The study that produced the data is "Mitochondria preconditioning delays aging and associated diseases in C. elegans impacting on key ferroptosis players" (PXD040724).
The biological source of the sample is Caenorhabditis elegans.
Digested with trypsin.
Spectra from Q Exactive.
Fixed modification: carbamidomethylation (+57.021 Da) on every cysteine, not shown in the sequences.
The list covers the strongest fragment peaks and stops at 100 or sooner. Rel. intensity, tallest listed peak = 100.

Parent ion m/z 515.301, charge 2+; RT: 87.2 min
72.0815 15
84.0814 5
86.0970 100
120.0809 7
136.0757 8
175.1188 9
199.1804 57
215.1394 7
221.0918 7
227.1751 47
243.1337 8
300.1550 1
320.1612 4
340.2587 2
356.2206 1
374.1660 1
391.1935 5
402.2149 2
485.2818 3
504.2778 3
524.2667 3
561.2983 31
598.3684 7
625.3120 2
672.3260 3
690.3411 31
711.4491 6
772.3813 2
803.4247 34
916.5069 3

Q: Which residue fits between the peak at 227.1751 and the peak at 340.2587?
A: Taking the difference yields 113.0836, in agreement with leucine or isoleucine (L/I), residue mass 113.0841.

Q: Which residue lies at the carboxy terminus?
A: Arginine, R.

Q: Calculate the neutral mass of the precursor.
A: Subtract 1.00728 from the m/z and multiply the result by 2: 1028.587 Da.

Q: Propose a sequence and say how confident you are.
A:
1. LLIEGLSER - high

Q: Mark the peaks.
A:
ion	m/z
Imm-L/I	86.0970
y1	175.1188
a2	199.1804
int(IE-CO)	215.1394
b2	227.1751
int(IE)	243.1337
int(IEG)	300.1550
b3	340.2587
int(LIE)	356.2206
y3-NH3	374.1660
y3	391.1935
y7^2+	402.2149
y4	504.2778
y5	561.2983
y6-H2O	672.3260
y6	690.3411
y7	803.4247
y8	916.5069

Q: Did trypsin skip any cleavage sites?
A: None were missed.

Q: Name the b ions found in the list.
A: b2 and b3.